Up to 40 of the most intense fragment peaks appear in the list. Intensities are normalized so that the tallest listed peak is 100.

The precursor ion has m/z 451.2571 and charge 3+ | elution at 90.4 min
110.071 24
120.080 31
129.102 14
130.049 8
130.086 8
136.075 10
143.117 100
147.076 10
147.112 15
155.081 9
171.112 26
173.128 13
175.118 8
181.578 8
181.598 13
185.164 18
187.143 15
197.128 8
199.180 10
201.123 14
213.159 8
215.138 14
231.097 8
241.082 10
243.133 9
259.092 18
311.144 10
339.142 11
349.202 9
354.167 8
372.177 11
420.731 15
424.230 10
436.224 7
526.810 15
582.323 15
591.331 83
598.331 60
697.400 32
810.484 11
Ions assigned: 147.112 (y1 +K), 598.331 (y6), 697.400 (y7 +V), 349.202 (y7++), 810.484 (y8 +L), 526.810 (y10++ +Q(+0.98)L), 591.331 (y11++ +E), 171.112 (b2 +GL), 129.102 (y1-H2O), 130.086 (y1-NH3), 582.323 (y11-H2O++), 143.117 (a2), 185.164 (LV-CO internal), 213.159 (LV internal), 215.138 (LE-CO internal), 231.097 (EQ(+0.98)-CO internal), 241.082 (EQ(+0.98)-H2O internal), 243.133 (LE internal), 259.092 (EQ(+0.98) internal), 339.142 (GGSH internal), 354.167 (LEQ(+0.98)-H2O internal), 372.177 (LEQ(+0.98) internal), 110.071 (Imm-H)
Best match: GLEQ(+0.98)LLVGGSHLK (confidence 0.98)
Chemical formula: C60H102N16O19
Precursor error: -0.9 ppm
Share of listed intensity explained: 73%
From protein: Collagen alpha-1(VI) chain (COL6A1, P12109)
Residues: 136-148
Precursor neutral mass: 1350.749 Da
Order not shown by the fragments: G1-L2, Q4-L5, G8-L12

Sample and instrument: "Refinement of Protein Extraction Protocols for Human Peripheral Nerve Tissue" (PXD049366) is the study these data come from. The sample is from Homo sapiens. Methods study comparing protein extraction protocols for fresh-frozen human sural nerve tissue: 8 M urea versus RIPA buffer, homogenised by Bioruptor sonication or Bullet Blender, plus a combined RIPA-then-urea Bullet Blender protocol. The combined protocol was also applied to different tissue amounts (0.6 to 10 mg) from the same nerve to find the minimum input giving consistent protein identification. Recorded for this sample: material: sural nerve tissue, fresh frozen; extract: RIPA buffer then 8 M urea, Bullet Blender; dose: 10000 µg tissue. Digest: trypsin. Instrument: Orbitrap Eclipse (fragmentation by HCD).